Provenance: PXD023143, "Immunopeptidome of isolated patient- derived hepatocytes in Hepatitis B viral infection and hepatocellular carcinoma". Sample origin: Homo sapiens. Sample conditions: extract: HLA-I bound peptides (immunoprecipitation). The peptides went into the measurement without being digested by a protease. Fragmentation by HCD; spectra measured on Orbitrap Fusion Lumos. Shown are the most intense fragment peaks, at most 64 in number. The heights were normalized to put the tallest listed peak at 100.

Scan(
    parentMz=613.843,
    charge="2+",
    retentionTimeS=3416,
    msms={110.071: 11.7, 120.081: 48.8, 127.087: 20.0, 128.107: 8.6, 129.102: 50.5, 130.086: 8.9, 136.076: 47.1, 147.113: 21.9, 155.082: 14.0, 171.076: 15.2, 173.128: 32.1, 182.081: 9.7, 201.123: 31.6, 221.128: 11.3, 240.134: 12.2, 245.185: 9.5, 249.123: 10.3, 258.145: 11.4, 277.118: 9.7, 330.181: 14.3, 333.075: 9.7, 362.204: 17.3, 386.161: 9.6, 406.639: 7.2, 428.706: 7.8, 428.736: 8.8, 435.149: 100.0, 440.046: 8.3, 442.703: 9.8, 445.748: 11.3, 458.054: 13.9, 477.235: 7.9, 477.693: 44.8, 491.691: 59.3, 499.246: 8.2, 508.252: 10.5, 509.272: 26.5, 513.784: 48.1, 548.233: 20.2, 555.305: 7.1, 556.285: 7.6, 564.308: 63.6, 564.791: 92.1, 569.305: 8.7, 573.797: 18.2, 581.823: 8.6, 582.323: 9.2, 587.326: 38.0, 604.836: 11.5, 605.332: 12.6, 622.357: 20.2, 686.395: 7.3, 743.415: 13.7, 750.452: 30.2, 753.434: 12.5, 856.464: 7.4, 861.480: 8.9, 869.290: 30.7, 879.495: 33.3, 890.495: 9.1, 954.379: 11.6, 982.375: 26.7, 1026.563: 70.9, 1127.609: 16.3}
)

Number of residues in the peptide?
10 residues.

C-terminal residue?
K (lysine).

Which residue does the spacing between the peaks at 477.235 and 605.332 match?
Subtraction gives 128.097, which matches the residue mass of lysine (K) (128.095).

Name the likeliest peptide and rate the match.
VTFEKIFSQK, probability 99%

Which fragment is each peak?
147.11: y1, 362.20: y3, 509.27: y4, 622.36: y5, 750.45: y6, 879.50: y7, 1026.56: y8, 513.78: y8++, 1127.61: y9, 564.31: y9++, 201.12: b2, 477.24: b4, 605.33: b5, 129.10: y1-H2O, 130.09: y1-NH3, 258.15: y2-NH3, 861.48: y7-H2O, 555.31: y9-H2O++, 330.18: b3-H2O, 173.13: a2, 604.84: precursor-H2O++, 221.13: internal-TF-CO, 249.12: internal-TF, 277.12: internal-FE, 120.08: imm F

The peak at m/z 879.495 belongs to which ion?
The peak at m/z 879.495 comes from y7, that is, the last 7 residues (EKIFSQK), charge 1+.

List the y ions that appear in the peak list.
y1, y3, y4, y5, y6, y7, y8 and y9.